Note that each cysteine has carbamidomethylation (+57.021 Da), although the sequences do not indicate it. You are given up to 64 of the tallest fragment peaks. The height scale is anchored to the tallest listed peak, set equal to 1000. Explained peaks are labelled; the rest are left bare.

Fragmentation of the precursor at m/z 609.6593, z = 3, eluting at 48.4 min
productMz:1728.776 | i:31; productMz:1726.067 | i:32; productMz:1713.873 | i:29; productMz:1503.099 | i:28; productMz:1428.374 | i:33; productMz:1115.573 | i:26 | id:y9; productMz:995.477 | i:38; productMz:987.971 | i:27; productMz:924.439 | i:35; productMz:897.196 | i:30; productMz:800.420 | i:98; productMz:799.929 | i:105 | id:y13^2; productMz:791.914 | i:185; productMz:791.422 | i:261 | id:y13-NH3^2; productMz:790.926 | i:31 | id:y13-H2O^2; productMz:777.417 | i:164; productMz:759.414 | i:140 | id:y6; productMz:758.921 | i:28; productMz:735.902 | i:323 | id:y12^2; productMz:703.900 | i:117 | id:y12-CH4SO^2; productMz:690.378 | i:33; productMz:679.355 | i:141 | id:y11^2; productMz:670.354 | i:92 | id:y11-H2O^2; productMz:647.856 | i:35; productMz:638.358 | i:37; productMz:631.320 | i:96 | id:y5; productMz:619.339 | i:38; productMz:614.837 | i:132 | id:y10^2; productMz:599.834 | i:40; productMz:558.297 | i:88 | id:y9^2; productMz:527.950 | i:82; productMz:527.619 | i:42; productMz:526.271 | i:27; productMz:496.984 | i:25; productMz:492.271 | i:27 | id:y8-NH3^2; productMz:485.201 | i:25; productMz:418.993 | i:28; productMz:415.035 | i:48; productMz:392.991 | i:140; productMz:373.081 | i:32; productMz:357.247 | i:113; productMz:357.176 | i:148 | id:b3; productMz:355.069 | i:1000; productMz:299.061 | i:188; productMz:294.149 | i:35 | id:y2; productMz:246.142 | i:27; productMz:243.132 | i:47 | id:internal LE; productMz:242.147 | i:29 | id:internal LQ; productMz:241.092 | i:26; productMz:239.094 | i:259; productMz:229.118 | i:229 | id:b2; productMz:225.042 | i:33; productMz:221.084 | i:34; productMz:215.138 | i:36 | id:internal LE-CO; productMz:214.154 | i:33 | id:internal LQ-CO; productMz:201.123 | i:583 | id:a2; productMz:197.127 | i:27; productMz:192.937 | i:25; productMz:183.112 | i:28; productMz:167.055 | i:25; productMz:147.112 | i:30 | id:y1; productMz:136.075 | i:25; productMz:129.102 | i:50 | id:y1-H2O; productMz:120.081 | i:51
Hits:
1. DLQLEIDQLKHSLM(+15.99)K (confidence 0.99)
Mods: oxidation on M14
Theoretical neutral mass: 1825.9608 Da
Error: -2.6 ppm
Cleavages seen: 9 of 14
From protein: Caspase recruitment domain-containing protein 9 (CARD9, Q9H257)
Measured neutral mass: 1825.956 Da

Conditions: Derived from Homo sapiens. The digest was prepared with trypsin. Fragmentation type: HCD.